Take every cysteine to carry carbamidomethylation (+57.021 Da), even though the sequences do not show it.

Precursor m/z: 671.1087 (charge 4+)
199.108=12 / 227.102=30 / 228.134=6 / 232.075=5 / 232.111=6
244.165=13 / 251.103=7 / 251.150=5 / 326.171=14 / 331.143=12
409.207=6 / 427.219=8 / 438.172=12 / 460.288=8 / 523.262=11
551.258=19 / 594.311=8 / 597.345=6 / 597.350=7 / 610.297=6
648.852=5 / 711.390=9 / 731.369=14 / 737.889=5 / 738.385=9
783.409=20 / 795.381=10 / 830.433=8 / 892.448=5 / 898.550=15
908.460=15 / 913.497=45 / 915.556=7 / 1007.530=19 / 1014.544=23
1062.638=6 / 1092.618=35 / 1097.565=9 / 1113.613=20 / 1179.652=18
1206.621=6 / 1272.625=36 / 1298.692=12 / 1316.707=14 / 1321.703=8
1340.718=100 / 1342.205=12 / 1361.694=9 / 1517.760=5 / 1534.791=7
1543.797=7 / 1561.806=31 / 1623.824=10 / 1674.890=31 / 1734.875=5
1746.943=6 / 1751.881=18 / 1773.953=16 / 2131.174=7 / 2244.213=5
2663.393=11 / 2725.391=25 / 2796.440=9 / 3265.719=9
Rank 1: NDAHLPFLVLSSAHSPLVGEHTIAR (0.99)
Formula: C120H189N35O35
Error: -1.1 ppm
From protein: AIMP2 thioredoxin-like domain-containing protein (NEMVEDRAFT_v1g240787, A7RUH6)
Location: 165-189
Residues the ladder does not order: N1-H4, P6-F7, S12-A13, P16-V18, G19-E20, T22-R25
Assigned peaks:
- b(4), 438.172
- y(4), 460.288
- a(5), 523.262
- b(5), 551.258
- y(5), 597.345
- y(14)++, 737.889
- y(14)++ isotope, 738.385
- y(7), 783.409
- b(7), 795.381
- b(8), 908.460
- b(9), 1007.530
- y(10), 1092.618
- y(21)-H2O++, 1113.613
- y(11), 1179.652
- y(12)-H2O, 1298.692
- y(12), 1316.707
- y(15)-H2O, 1543.797
- y(15), 1561.806
- y(16), 1674.890
- y(17), 1773.953
- y(20), 2131.174

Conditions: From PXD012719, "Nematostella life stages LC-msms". Biological source: Nematostella vectensis. The protease here was trypsin. Data acquired on Q Exactive. Processing: isotope clusters collapsed and converted to charge 1; other peaks left as measured.